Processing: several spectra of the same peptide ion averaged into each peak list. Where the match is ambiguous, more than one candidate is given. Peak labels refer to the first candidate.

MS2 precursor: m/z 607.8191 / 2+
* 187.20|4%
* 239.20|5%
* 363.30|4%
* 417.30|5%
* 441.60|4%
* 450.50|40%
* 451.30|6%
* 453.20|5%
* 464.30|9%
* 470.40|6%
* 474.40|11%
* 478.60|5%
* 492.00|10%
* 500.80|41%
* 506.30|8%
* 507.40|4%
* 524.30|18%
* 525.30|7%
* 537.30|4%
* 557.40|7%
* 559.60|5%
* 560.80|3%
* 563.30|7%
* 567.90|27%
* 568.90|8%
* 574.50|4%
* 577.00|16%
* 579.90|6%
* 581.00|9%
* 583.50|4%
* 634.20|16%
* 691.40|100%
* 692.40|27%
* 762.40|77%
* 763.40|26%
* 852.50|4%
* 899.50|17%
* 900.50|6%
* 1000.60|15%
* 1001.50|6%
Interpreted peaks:
187.20	a2
363.30	y3
450.50	y9++
453.20	b4
464.30	y4
492.00	y10-H2O++
500.80	y10++
506.30	b5-H2O
507.40	b5-H2O 13C
524.30	b5
525.30	b5 13C
557.40	y11++
563.30	b6-H2O
634.20	y6
691.40	y7
692.40	y7 13C
762.40	y8
763.40	y8 13C
852.50	b9
899.50	y9
900.50	y9 13C
1000.60	y10
1001.50	y10 13C
Peptide call: TLTHAGGITGMR
P(correct): 99%
Other possibilities: none
Modified residues: none | Molecular formula: C50H87N17O16S | Monoisotopic mass: 1213.6237 Da | Share of listed intensity explained: 78% | Source protein: Starvation-sensing protein RspA (rspA, P38104) | Protein positions: 287-298 | Protein's organism: Escherichia coli | Residues whose order the peaks leave open: G7-I8, G10-R12

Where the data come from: Sampled organism(s): Escherichia coli. Peptide fragmentation: CID. Fragment masses are of low resolution, good to about 0.5 m/z.